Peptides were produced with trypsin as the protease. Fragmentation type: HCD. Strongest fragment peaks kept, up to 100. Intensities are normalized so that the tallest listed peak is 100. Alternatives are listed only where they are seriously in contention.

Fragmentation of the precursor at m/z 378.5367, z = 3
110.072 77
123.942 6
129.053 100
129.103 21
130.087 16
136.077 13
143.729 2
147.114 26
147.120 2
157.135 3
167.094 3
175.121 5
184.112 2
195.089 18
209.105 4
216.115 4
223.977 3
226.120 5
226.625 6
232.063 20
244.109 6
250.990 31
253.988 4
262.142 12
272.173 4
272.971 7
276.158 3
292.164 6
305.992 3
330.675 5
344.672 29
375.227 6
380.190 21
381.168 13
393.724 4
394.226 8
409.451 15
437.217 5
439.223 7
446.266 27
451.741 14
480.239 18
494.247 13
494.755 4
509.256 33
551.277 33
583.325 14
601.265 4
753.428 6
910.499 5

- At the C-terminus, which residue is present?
  K (lysine).

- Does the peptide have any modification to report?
  No, none to report.

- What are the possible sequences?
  {"HGWVAHALDK": "99%"}

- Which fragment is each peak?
  110.072 -> immonium H, 551.277 -> b5, 344.672 -> b6(2+), 446.266 -> y4, 147.114 -> y1, 129.103 -> y1-H2O, 380.190 -> b7(2+), 480.239 -> b4, 195.089 -> b2, 130.087 -> y1-NH3, 583.325 -> y5, 381.168 -> b3, 494.247 -> b9(2+), 262.142 -> y2, 244.109 -> internal GW, 292.164 -> y5(2+), 753.428 -> y7, 375.227 -> y3, 437.217 -> internal HALD, 216.115 -> internal GW-CO, 209.105 -> internal AH, 167.094 -> a2

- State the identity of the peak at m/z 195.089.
  The ion at m/z 195.089 is b2, corresponding to the first 2 residues (HG), charge 1+.

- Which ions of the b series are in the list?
  b2, b3, b4, b5, b6, b7 and b9.

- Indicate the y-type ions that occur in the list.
  y1, y2, y3, y4, y5 and y7.

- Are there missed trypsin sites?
  No missed cleavages.